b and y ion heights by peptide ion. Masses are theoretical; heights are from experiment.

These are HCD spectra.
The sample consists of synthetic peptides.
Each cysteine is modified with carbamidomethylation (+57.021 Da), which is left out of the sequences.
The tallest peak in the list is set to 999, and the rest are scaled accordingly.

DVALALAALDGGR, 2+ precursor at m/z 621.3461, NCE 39
215.103;999[b2]  286.140;989[b3]  289.162;969[y3]  843.468;729[y9]
659.347;699[y7]  772.431;609[y8]  588.310;450[y6]  399.224;200[b4]
956.552;200[y10]  517.273;180[y5]  1027.589;170[y11]  404.189;160[y4]
470.261;150[b5]  175.119;120[y1]  232.140;20[y2]  583.345;20[b6]
654.382;20[b7]

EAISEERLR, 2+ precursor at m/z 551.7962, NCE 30
487.275;999[y8²⁺]  175.119;839[y1]  201.087;579[b2]  789.421;360[y6]
287.177;330[y4²⁺]  928.473;320[b8]  451.756;310[y7²⁺]  444.304;280[y3]
395.214;210[y6²⁺]  573.347;210[y4]  288.203;200[y2]  902.505;160[y7]
815.389;130[b7]  314.171;120[b3]  973.543;110[y8]

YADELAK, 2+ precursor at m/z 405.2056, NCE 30
646.341;999[y6]  575.304;569[y5]  218.150;330[y2]  331.234;190[y3]
147.113;170[y1]  460.277;170[y4]  235.108;140[b2]  350.135;30[b3]
479.177;20[b4]

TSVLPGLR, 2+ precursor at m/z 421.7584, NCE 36
442.277;999[y4]  555.361;350[y5]  654.430;300[y6]  175.119;280[y1]
189.087;200[b2]  221.642;130[y4²⁺]  345.224;90[y3]  741.462;80[y7]
288.155;20[b3]  288.203;20[y2]

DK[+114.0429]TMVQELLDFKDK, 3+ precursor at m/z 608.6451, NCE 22
733.882;999[y12²⁺]  765.414;310[y6]  652.330;260[y5]  358.172;220[b2]
946.430;180[b7]  683.358;160[y11²⁺]  473.719;140[b7²⁺]  568.303;100[y9²⁺]
689.329;100[b5]  1007.541;100[y8]  439.753;90[y7²⁺]  530.261;90[b8²⁺]
839.411;90[b13²⁺]  878.498;90[y7]  537.303;80[y4]  147.113;70[y1]
383.211;70[y6²⁺]  409.197;70[b6²⁺]  617.838;70[y10²⁺]  817.387;60[b6]
1059.514;60[b8]  269.155;50[y4²⁺]  459.220;50[b3]  504.274;40[y8²⁺]
586.803;40[b9²⁺]  262.140;30[y2]  345.168;20[b5²⁺]  390.235;20[y3]
326.669;10[y5²⁺]

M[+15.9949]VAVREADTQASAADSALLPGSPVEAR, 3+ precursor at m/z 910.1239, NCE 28
812.426;999[y8]  925.510;200[y9]  1038.594;120[y10]  594.788;70[b11²⁺]
766.854;70[b15²⁺]  1188.568;70[b11]  709.341;60[b14²⁺]  1117.531;60[b10]
810.370;50[b16²⁺]  888.424;50[b8]  406.717;40[y8²⁺]  559.269;40[b10²⁺]
571.320;40[y5]  638.304;40[b12²⁺]  715.373;40[y7]  773.397;40[b7]
845.889;40[b17²⁺]  1109.631;40[y11]  175.119;30[y1]  673.822;30[b13²⁺]
902.431;30[b18²⁺]  989.472;30[b9]  1196.663;30[y12]  1275.600;30[b12]
1311.690;30[y13]  1346.637;30[b13]  246.156;20[y2]  247.111;20[b2]
318.148;20[b3]  658.352;20[y6]  1417.674;20[b14]  702.360;10[b6]
1277.626;10[b26²⁺]  1382.727;10[y14]

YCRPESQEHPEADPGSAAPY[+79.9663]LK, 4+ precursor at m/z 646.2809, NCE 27
600.279;999[y4]  800.328;799[b13²⁺]  877.365;300[b15²⁺]  300.643;250[y4²⁺]
671.316;240[y5]  920.881;230[b16²⁺]  956.400;210[b17²⁺]  921.388;180[b7]
742.354;110[y6]  336.162;70[y5²⁺]  991.919;60[b18²⁺]  829.386;50[y7]
533.888;40[b13³⁺]  1187.490;40[b9]  503.227;30[y3]  614.257;30[b16³⁺]
742.815;30[b12²⁺]  147.113;20[y1]  492.234;20[y9²⁺]  566.239;20[b14³⁺]
585.246;20[b15³⁺]  594.249;20[b9²⁺]  707.296;20[b11²⁺]  886.407;20[y8]
371.680;10[y6²⁺]  1050.431;10[b8]

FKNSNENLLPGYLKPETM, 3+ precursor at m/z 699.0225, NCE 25
518.263;999[y9²⁺]  1035.518;759[y9]  1060.542;280[b9]  947.458;270[b8]
474.233;150[b8²⁺]  834.374;90[b7]  938.465;80[y8]  477.201;70[y4]
605.296;70[y5]  417.691;60[b7²⁺]  718.380;60[y6]  530.775;50[b9²⁺]
574.805;50[y10²⁺]  150.058;40[y1]  881.444;40[y7]  251.106;30[y2]
276.171;20[b2]  720.331;20[b6]  1148.602;20[y10]

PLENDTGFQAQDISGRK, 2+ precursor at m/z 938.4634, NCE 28
569.257;999[b5]  833.395;971[y15²⁺]  1307.670;721[y12]  560.352;624[y5]
447.267;583[y4]  889.937;500[y16²⁺]  1206.623;500[y11]  1002.533;430[y9]
768.874;402[y14²⁺]  340.187;361[b3]  865.411;361[b16²⁺]  675.378;347[y6]
803.437;305[y7]  1316.575;305[b12]  211.144;264[b2]  1149.601;222[y10]
360.235;208[y3]  1536.740;208[y14]  454.230;180[b4]  670.304;180[b6]
654.339;166[y12²⁺]  1422.697;166[y13]  1429.659;111[b13]  1073.490;97[b10]
1201.548;97[b11]  1665.783;69[y15]  727.326;42[b7]  303.214;28[y2]
1516.691;28[b14]  147.113;14[y1]

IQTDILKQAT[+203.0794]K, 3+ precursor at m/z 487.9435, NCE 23
242.150;999[b2]  610.840;669[y9²⁺]  674.870;390[y10²⁺]  458.225;120[b4]
571.309;110[b5]  343.198;100[b3]  147.113;90[y1]  684.393;60[b6]
502.803;40[y7²⁺]  1011.583;40[b9]  650.336;30[y4]  940.546;30[b8]
226.124;20[y2²⁺]  389.719;20[y5²⁺]  446.261;20[y6²⁺]  560.316;20[y8²⁺]
812.488;20[b7]

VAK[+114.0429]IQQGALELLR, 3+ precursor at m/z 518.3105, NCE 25
643.414;999[y5]  771.472;899[y7]  530.330;809[y4]  691.909;629[y11²⁺]
714.451;340[y6]  401.287;320[y3]  727.428;320[y12²⁺]  899.531;300[y8]
171.113;250[b2]  654.393;190[b5]  322.211;180[y5²⁺]  327.700;180[b5²⁺]
910.510;170[b8]  413.251;160[b3]  420.240;150[b7²⁺]  455.759;150[b8²⁺]
391.730;130[b6²⁺]  526.335;130[b4]  512.301;110[b9²⁺]  288.203;100[y2]
839.473;90[b7]  175.119;80[y1]  450.269;80[y8²⁺]  1027.589;80[y9]
782.452;70[b6]  514.298;50[y9²⁺]  570.840;50[y10²⁺]  576.822;20[b10²⁺]
633.364;20[b11²⁺]  1140.674;20[y10]